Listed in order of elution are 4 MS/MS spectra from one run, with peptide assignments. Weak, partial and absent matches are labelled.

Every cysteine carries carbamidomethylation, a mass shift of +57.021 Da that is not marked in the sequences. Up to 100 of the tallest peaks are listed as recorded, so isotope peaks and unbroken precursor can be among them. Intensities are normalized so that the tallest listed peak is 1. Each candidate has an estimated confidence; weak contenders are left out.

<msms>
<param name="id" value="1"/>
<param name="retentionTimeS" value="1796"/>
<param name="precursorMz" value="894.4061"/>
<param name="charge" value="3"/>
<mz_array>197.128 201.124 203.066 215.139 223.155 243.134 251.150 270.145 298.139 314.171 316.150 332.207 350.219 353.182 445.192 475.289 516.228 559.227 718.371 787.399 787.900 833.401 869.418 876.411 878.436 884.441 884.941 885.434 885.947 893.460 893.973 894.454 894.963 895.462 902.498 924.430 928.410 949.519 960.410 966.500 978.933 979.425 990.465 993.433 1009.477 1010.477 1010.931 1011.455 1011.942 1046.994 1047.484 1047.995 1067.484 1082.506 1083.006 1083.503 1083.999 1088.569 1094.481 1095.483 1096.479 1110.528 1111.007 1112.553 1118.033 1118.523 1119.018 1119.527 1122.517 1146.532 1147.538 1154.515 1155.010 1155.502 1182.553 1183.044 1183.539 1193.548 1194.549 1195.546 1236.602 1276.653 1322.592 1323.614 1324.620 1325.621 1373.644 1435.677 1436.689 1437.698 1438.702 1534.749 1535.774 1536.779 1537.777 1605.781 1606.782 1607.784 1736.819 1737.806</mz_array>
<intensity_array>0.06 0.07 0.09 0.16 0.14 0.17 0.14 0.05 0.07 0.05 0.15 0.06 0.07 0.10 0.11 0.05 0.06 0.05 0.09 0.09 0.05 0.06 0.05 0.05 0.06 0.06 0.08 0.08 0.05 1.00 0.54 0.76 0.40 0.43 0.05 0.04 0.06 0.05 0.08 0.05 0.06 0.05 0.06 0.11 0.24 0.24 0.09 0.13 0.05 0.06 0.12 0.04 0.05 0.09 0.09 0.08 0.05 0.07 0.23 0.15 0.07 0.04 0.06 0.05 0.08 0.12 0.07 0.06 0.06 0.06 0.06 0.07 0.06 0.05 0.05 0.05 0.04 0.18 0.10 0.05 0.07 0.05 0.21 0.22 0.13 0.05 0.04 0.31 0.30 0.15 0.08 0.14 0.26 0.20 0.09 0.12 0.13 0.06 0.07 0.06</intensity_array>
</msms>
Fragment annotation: 475.289 = y(4); 718.371 = y(6) +NE; 833.401 = y(7) +D; 993.433 = y(8) +C; 1094.481 = y(9) +T; 1193.548 = y(10) +V; 1322.592 = y(11) +E; 1435.677 = y(12) +L; 1534.749 = y(13) +V; 1605.781 = y(14) +A; 1736.819 = y(15) +M; 990.465 = y(17)^2 +N[Deamidated]Q; 1047.484 = y(18)^2 +N; 1118.523 = y(20)^2 +AA; 203.066 = b(2) +SD; 316.150 = b(3) +L; 445.192 = b(4) +E; 516.228 = b(5) +A; 924.430 = y(16)-NH3^2; 298.139 = b(3)-H2O; 314.171 = int. LEA; 1047.995 = y(18)^2 isotope; 1095.483 = y(9) isotope; 1096.479 = y(9) 2nd isotope; 1119.018 = y(20)^2 isotope; 1119.527 = y(20)^2 2nd isotope; 1194.549 = y(10) isotope; 1195.546 = y(10) 2nd isotope; 1436.689 = y(12) isotope; 1437.698 = y(12) 2nd isotope; 1438.702 = y(12) 3rd isotope; 1606.782 = y(14) isotope; 1607.784 = y(14) 2nd isotope
Suggested sequence: SDLEAANN[Deamidated]QMAVLEVTCDNEAKEK selected as M+1
Probability: 0.55
Other possibilities: SDLEAAN[Deamidated]NQMAVLEVTCDNEAKEK selected as M+1 0.10; SDLEAANNQMAVLEVTCDNEAKEK selected as M+2 0.10; SDLEAANNQ[Deamidated]MAVLEVTCDNEAKEK selected as M+1 0.10
Observed mass: 2680.196 Da (M+1 peak)

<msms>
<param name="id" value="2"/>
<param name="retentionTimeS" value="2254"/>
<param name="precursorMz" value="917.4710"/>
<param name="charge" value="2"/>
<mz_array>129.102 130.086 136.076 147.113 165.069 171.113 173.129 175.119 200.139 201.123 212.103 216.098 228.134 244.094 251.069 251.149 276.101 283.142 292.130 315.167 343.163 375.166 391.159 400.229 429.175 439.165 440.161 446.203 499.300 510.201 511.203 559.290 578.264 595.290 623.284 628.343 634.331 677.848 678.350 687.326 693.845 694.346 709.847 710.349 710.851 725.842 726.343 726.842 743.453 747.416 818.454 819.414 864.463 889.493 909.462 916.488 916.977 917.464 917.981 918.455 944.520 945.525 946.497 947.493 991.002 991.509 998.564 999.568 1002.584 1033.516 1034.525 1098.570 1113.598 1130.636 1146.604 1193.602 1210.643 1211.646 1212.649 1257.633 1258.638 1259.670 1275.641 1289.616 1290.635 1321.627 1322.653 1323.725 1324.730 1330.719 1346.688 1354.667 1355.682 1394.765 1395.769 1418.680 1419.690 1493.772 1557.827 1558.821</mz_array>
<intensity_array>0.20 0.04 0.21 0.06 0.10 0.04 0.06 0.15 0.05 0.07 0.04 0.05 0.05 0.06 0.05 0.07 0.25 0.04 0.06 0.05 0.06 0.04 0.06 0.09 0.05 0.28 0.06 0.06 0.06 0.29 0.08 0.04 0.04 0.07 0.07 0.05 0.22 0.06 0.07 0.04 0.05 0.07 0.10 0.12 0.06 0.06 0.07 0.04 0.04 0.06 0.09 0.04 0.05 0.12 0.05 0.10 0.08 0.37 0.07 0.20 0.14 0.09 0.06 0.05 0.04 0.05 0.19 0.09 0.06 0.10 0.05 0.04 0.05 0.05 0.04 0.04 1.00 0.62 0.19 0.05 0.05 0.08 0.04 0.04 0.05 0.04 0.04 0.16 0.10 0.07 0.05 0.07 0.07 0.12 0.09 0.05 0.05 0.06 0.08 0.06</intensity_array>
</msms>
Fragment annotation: 175.119 = y(1) +R; 400.229 = y(4) +GPA; 499.300 = y(5) +V; 628.343 = y(6) +E; 998.564 = y(10); 1113.598 = y(11) +D; 1210.643 = y(12) +P; 1323.725 = y(13) +L; 1394.765 = y(14) +A; 1557.827 = y(15) +Y; 276.101 = b(2) +M[Oxidation]Q; 439.165 = b(3) +Y; 510.201 = b(4) +A; 623.284 = b(5) +L; 212.103 = b(2)-CH4SO; 375.166 = b(3)-CH4SO; 446.203 = b(4)-CH4SO; 559.290 = b(5)-CH4SO; 595.290 = a(5); 136.076 = imm Y; 511.203 = b(4) isotope; 999.568 = y(10) isotope; 1211.646 = y(12) isotope; 1212.649 = y(12) 2nd isotope; 1324.730 = y(13) isotope; 1395.769 = y(14) isotope; 1558.821 = y(15) isotope
Suggested sequence: M[Oxidation]QYALPDGSILEVGPAR selected as M+1
Probability: 0.99
Observed mass: 1832.927 Da (M+1 peak)

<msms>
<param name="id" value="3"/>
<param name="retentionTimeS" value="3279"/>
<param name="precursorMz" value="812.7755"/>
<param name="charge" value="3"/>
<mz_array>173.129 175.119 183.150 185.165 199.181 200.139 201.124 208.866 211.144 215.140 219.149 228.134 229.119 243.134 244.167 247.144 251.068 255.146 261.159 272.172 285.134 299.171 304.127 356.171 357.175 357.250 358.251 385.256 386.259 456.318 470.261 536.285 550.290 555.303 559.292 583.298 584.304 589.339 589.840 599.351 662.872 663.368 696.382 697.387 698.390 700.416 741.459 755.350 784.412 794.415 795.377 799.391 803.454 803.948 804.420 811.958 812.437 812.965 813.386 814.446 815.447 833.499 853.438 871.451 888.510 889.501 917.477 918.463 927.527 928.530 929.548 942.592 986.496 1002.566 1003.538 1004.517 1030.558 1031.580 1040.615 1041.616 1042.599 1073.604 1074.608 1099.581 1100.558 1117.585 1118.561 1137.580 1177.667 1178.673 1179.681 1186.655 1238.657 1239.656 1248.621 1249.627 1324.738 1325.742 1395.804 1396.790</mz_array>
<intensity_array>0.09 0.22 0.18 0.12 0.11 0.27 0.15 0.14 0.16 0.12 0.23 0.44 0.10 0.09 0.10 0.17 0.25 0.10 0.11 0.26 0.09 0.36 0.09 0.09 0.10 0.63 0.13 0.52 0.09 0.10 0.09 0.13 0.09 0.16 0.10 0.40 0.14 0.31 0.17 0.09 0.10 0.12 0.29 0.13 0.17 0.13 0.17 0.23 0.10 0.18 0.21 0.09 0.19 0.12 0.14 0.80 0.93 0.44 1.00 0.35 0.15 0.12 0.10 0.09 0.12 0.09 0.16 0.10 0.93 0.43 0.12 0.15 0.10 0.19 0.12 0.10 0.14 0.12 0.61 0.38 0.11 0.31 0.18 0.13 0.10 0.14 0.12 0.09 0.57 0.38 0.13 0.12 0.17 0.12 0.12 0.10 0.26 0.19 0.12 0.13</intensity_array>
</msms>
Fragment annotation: 357.250 = y(3) +PIK; 456.318 = y(4) +V; 741.459 = y(7) +GEV; 888.510 = y(8) +F; 1002.566 = y(9) +N; 1073.604 = y(10) +A; 247.144 = b(2) +FV; 917.477 = b(8); 1030.558 = b(9) +L; 1117.585 = b(10) +S; 559.292 = b(10)^2; 1248.621 = b(11) +M; 1099.581 = b(10)-H2O; 1100.558 = b(10)-NH3; 550.290 = b(10)-H2O^2; 219.149 = a(2); 358.251 = y(3) isotope; 1074.608 = y(10) isotope; 1249.627 = b(11) isotope
Suggested sequence: FVADKDQLLSMIANFGEVVPIK selected as M+2
Probability: 0.99
Observed mass: 2435.305 Da (M+2 peak)

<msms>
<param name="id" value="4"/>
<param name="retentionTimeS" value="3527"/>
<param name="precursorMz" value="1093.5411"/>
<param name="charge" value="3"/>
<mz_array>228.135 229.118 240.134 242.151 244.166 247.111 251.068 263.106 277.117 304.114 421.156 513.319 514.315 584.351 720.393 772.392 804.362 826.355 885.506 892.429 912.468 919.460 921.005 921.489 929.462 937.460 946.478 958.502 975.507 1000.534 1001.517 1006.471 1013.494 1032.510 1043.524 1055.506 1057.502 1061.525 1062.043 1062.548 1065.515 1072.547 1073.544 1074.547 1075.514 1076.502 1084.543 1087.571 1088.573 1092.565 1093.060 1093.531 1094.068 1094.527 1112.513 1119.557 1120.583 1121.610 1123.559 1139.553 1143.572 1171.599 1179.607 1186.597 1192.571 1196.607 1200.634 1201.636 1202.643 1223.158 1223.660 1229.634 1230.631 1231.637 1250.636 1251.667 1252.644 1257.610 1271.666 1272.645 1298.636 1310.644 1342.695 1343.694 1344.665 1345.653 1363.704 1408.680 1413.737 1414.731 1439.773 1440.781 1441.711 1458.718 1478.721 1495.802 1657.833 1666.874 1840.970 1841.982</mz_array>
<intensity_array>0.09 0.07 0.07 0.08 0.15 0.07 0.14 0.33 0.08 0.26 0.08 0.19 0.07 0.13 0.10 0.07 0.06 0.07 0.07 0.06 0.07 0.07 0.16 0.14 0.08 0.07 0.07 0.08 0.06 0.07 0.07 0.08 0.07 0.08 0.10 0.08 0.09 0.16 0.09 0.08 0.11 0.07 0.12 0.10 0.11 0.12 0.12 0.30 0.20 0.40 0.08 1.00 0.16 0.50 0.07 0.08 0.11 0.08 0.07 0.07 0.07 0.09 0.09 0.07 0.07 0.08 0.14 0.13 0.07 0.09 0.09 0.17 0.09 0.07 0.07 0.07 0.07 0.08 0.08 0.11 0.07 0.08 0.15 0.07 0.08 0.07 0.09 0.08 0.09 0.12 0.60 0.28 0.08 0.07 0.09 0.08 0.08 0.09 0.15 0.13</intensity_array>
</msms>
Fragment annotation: 513.319 = y(4); 584.351 = y(5) +A; 885.506 = y(8) +TSI; 1000.534 = y(9) +D; 1087.571 = y(10) +S; 1200.634 = y(11) +L; 1363.704 = y(12) +Y; 1478.721 = y(13) +D; 1088.573 = y(10) isotope; 1201.636 = y(11) isotope; 1202.643 = y(11) 2nd isotope
Suggested sequence: GPSCEDHYGQAALSVILDYLSDTSIAPLQR selected as M+2
Probability: 0.90
Observed mass: 3277.601 Da (M+2 peak)

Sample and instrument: Species: Pocillopora acuta. Proteolytic enzyme: trypsin. Peptides were fragmented with HCD and the spectra were recorded on Q Exactive HF.